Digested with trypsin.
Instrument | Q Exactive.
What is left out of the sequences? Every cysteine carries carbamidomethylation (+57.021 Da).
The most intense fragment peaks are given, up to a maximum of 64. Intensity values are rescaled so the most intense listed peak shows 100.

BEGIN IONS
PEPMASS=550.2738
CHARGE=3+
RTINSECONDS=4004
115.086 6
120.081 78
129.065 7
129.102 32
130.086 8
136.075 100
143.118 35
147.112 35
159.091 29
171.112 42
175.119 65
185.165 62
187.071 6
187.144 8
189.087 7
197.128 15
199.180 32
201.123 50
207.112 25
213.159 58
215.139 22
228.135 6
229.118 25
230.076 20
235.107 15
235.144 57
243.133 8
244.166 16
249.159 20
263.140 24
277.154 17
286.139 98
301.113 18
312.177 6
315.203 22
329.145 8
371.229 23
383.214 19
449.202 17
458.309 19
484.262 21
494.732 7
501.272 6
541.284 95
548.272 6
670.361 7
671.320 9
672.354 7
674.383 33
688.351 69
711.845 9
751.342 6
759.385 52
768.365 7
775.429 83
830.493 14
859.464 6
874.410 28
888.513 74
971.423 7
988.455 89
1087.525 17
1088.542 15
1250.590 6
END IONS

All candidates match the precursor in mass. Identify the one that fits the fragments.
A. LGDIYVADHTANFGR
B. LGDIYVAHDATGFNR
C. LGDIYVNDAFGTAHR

LGDIYVNDAFGTAHR, option C.

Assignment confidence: 0.99
Assignments: 120.081 = immonium F | 136.075 = immonium Y | 143.118 = a2 | 171.112 = b2 | 175.119 = y1 | 187.071 = int. DA | 201.123 = int. DI-CO | 229.118 = int. DI | 230.076 = int. ND | 235.144 = int. YV-CO | 249.159 = int. IY-CO | 263.140 = int. YV | 277.154 = int. IY | 286.139 = b3 | 301.113 = int. NDA | 312.177 = y2 | 329.145 = int. VND | 383.214 = y3 | 449.202 = int. GDIY | 484.262 = y4 | 494.732 = y9²⁺ | 541.284 = y5 | 671.320 = y6-NH3 | 688.351 = y6 | 759.385 = y7 | 768.365 = y14²⁺ | 874.410 = y8 | 971.423 = y9-NH3 | 988.455 = y9 | 1087.525 = y10 | 1250.590 = y11